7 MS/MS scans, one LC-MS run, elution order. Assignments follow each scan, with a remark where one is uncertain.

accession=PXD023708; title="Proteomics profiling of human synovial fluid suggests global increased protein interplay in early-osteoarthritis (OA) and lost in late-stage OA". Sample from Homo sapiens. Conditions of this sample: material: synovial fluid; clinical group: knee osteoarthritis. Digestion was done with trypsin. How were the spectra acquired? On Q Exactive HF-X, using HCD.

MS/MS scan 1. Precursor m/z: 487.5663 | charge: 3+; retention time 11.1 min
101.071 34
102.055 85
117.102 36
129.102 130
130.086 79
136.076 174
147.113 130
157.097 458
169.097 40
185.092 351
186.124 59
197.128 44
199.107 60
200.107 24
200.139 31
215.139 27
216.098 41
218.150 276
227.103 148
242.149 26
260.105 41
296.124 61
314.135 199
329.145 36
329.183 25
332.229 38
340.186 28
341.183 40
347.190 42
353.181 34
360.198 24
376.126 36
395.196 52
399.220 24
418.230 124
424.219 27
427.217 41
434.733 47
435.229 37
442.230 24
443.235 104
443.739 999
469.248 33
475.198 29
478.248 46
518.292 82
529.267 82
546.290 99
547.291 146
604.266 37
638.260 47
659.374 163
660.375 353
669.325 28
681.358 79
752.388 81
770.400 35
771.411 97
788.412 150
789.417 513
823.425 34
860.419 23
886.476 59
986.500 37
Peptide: VC[+57.0215]SQYAAYGEK[+57.0215]K, probability 40%; or something else, probability 60%
Peak annotations: imm. Q (101.071), imm. E (102.055), y1-H2O (129.102), y1-NH3 (130.086), imm. Y (136.076), y1 (147.113), b2 (260.105), y2 (332.229), y5++ (341.183), b4 (475.198), y4 (518.292), b5 (638.260), y5 (681.358), y6 (752.388), y7 (823.425), y8 (986.500)

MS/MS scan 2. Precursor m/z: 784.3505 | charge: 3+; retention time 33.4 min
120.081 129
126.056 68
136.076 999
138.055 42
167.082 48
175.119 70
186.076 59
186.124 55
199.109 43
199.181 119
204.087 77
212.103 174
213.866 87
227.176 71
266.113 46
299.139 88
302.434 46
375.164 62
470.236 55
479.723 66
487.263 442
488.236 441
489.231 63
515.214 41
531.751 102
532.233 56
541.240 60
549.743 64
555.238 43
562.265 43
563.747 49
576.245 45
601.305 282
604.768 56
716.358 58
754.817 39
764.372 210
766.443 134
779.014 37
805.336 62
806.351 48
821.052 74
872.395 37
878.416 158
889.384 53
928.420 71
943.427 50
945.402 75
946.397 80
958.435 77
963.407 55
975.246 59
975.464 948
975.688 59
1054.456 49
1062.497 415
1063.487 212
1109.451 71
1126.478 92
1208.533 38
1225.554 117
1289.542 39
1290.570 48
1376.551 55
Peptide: FNK[+58.0055]NNEGTYYSPNYNPQSR, probability 70%; or something else, probability 30%
Peak annotations: imm. F (120.081), imm. Y (136.076), y1 (175.119), internal-PN (212.103), internal-PNY (375.164), y4-NH3 (470.236), y8-NH3++ (479.723), y4 (487.263), y8++ (488.236), internal-TYYS (515.214), y9++ (531.751), b9-NH3++ (555.238), b4 (562.265), b9++ (563.747), y5 (601.305), y10-NH3++ (604.768), y6 (764.372), b6 (805.336), y7 (878.416), b8-H2O (945.402), b8-NH3 (946.397), y8-NH3 (958.435), b8 (963.407), y8 (975.464), y9 (1062.497), b9-NH3 (1109.451), b9 (1126.478), y10-NH3 (1208.533), y10 (1225.554), b10 (1289.542)

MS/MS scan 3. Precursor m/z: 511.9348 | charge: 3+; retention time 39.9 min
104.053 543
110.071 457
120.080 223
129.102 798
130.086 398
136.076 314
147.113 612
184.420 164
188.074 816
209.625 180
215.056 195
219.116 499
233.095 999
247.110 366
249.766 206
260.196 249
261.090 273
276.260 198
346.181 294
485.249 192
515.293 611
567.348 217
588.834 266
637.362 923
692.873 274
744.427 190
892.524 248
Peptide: MEPFHFK[+57.0215]NSVIK, probability 70%; or something else, probability 30%
Peak annotations: imm. M (104.053), imm. H (110.071), imm. F (120.080), y1-H2O (129.102), y1-NH3 (130.086), y1 (147.113), a2 (233.095), y2 (260.196), b2 (261.090), y8++ (515.293), y9++ (588.834), y10++ (637.362), y11-H2O++ (692.873), y7 (892.524)

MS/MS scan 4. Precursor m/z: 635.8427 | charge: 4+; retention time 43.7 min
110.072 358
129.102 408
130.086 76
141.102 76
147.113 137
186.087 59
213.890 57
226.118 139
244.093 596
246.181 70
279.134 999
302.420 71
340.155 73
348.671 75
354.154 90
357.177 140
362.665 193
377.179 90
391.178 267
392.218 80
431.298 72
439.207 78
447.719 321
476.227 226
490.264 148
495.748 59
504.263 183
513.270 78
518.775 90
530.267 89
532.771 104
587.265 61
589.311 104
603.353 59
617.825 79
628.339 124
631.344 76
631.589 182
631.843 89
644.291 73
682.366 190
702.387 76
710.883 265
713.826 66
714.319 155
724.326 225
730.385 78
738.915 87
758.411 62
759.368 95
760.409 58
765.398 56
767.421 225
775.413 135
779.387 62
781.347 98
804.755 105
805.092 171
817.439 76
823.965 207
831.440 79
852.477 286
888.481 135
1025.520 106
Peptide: KAEEEHLGILGPQLHADVGDK[+57.0215]VK, probability 75%; or something else, probability 25%
Peak annotations: imm. H (110.072), y1-H2O (129.102), y1-NH3 (130.086), y1 (147.113), internal-PQ (226.118), y2 (246.181), b6-NH3++ (354.154), b6++ (362.665), y3 (431.298), b8-NH3++ (439.207), b8++ (447.719), b9-NH3++ (495.748), b9++ (504.263), y9++ (513.270), b5 (587.265), b11++ (589.311), y5 (603.353), parent-H2O++++ (631.344), parent-NH3++++ (631.589), parent-NH3++++ M+1 (631.843), y12++ (682.366), y13++ (710.883), b6 (724.326), b14++ (758.411), y14++ (767.421), y22+++ (804.755), y22+++ M+1 (805.092), y7 (817.439), y15++ (823.965), y16++ (852.477), y8 (888.481), y9 (1025.520)

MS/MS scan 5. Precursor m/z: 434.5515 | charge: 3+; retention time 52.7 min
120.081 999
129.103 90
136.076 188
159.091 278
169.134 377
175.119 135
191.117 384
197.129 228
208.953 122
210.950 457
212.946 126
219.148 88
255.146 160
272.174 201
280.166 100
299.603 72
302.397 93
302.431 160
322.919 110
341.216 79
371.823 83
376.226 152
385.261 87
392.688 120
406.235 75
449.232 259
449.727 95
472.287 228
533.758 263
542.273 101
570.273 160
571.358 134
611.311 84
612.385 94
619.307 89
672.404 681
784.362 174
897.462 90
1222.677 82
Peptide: AFWLDVSH[+57.0215]NR, probability 70%; or something else, probability 30%
Peak annotations: imm. F (120.081), imm. W (159.091), y1 (175.119), a2 (191.117), y6++ (392.688), y7++ (449.232), y8-NH3++ (533.758), y8++ (542.273), y4 (570.273), y6 (784.362), y7 (897.462)

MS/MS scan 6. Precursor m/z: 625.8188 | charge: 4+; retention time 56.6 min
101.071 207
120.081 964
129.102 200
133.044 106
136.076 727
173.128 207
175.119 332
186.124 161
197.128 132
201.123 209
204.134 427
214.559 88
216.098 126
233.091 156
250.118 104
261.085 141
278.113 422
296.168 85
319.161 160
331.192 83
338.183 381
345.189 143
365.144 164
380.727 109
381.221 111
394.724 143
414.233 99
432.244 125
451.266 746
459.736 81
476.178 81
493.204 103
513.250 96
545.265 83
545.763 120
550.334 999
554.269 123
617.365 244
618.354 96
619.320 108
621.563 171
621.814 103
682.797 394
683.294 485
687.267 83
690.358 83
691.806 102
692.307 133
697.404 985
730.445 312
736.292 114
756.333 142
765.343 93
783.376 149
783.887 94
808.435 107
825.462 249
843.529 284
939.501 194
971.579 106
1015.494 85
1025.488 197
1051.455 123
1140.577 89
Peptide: QLKEHAVEGDC[+57.0215]DFQLLK[+57.0215]LDGK, probability 90%
Species: Homo sapiens
Peak annotations: a1 (101.071), imm. F (120.081), y1-H2O (129.102), imm. C(cam) (133.044), y2-H2O (186.124), y2 (204.134), y3 (319.161), b6-H2O++ (345.189), b7-H2O++ (394.724), y4-H2O (414.233), y4 (432.244), b8-NH3++ (459.736), b10-H2O++ (545.265), b10-NH3++ (545.763), b10++ (554.269), y5 (617.365), b5-NH3 (619.320), parent-NH3++++ (621.563), parent-NH3++++ M+1 (621.814), b12-H2O++ (682.797), b12-NH3++ (683.294), b6-NH3 (690.358), b12++ (691.806), b12++ M+1 (692.307), y6 (730.445), b13-H2O++ (756.333), b13++ (765.343), y13++ (783.376), y7 (843.529), y8 (971.579)

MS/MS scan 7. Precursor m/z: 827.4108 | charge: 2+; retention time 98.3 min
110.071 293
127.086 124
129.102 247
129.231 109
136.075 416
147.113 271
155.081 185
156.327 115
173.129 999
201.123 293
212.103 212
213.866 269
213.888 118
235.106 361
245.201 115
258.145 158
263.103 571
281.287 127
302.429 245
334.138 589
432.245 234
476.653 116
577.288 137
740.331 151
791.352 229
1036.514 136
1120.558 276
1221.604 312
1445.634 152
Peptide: DFAVTADGNAFIGDIK, probability 90%
Species: Homo sapiens
Peak annotations: y1-H2O (129.102), y1 (147.113), a2 (235.106), b2 (263.103), b3 (334.138), y4 (432.245), y11 (1120.558), y12 (1221.604)